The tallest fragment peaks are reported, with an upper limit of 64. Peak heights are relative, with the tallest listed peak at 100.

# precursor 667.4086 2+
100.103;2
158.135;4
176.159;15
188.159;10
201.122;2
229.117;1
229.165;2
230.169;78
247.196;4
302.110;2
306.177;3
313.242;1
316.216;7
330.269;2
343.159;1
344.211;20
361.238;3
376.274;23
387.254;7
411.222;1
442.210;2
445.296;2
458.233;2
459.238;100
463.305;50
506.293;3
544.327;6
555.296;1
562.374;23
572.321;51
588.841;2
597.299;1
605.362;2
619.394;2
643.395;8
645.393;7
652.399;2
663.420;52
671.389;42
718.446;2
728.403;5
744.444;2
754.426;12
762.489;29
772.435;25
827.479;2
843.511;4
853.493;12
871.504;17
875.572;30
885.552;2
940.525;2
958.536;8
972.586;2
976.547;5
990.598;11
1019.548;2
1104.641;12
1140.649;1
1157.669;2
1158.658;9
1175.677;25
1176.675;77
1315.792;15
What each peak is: 376.274 -> y1 +K[TMT6plex] | 463.305 -> y2 +S | 562.374 -> y3 +V | 663.420 -> y4 +T | 762.489 -> y5 +V | 875.572 -> y6 +L | 990.598 -> y7 +D | 344.211 -> b1 +[TMT6plex]-N | 459.238 -> b2 +D | 572.321 -> b3 +L | 671.389 -> b4 +V | 772.435 -> b5 +T | 871.504 -> b6 +V | 958.536 -> b7 +S | 445.296 -> y2-H2O | 972.586 -> y7-H2O | 442.210 -> b2-NH3 | 555.296 -> b3-NH3 | 754.426 -> b5-H2O | 853.493 -> b6-H2O | 940.525 -> b7-H2O | 316.216 -> a1 | 544.327 -> a3 | 643.395 -> a4 | 744.444 -> a5 | 843.511 -> a6 | 201.122 -> internal VT | 229.117 -> internal DL | 230.169 -> whole tag
ID: [TMT6plex]-NDLVTVSK[TMT6plex] (prob. 99%)
Error: +0.6 ppm | Cleavages seen: 7 of 7 | Protein: VWFA domain-containing protein (NEMVEDRAFT_v1g207953, A7S7E3) | Position in protein: 459-466 | Neutral mass: 1332.803 Da | Residues whose order the peaks leave open: none

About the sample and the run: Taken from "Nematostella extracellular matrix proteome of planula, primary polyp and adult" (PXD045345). The sample analysed here came from Nematostella vectensis. Recorded for this sample: material: decellularized mesoglea (extracellular matrix). Protein cleavage by trypsin. Instrument of acquisition: Q Exactive.